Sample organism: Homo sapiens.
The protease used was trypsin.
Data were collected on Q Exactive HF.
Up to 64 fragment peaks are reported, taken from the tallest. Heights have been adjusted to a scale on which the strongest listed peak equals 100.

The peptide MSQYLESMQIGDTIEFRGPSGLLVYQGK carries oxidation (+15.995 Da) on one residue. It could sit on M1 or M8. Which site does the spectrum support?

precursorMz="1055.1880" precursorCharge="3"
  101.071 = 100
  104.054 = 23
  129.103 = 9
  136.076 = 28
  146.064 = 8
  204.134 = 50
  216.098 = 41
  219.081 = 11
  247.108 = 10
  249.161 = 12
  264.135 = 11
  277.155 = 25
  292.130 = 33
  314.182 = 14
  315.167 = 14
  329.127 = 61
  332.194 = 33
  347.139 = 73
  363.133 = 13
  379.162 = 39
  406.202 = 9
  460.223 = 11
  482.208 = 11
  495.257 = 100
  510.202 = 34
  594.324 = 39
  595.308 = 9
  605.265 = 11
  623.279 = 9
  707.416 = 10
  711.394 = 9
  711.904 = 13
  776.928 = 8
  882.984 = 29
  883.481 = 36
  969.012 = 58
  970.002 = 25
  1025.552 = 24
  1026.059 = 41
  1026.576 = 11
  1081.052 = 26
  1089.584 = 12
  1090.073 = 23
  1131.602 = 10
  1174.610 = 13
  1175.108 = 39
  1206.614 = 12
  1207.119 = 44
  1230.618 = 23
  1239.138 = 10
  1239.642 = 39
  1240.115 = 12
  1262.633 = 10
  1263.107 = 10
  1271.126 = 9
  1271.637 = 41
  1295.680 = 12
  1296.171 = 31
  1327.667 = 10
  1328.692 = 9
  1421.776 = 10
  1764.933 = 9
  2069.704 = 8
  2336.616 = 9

b3 at 347.139, b4 at 510.202 and y22 2+ at 1206.614 can be matched with the modification on M8, but not with it on M1. site: M8 | peptide: MSQYLESM(ox)QIGDTIEFRGPSGLLVYQGK.

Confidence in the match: near certain, 99%
Annotated peaks: y2 at 204.134, y3 at 332.194, y4 at 495.257, y5 at 594.324, y6 at 707.416, y13 at 1421.776, y13 2+ at 711.394, y16 2+ at 882.984, y18 2+ at 969.012, y19 2+ at 1025.552, y20 2+ at 1089.584, y22 2+ at 1206.614, y23 2+ at 1271.126, y24 2+ at 1327.667, b2 at 219.081, b3 at 347.139, b4 at 510.202, b5 at 623.279, y1-H2O at 129.103, y3-H2O at 314.182, y3-NH3 at 315.167, y20-NH3 2+ at 1081.052, y22-CH4SO 2+ at 1174.610, y23-CH4SO 2+ at 1239.138, y23-NH3 2+ at 1262.633, y24-CH4SO 2+ at 1295.680, b3-H2O at 329.127, b5-H2O at 605.265, a4 at 482.208, internal SQ at 216.098, internal YL-CO at 249.161, internal QY-CO at 264.135, internal YL at 277.155, internal QY at 292.130, internal SM(ox)Q at 363.133, internal SQY at 379.162, immonium Q at 101.071, immonium M at 104.054, immonium Y at 136.076, y16 2+ M+1 at 883.481, y19 2+ M+1 at 1026.059, y24-CH4SO 2+ M+1 at 1296.171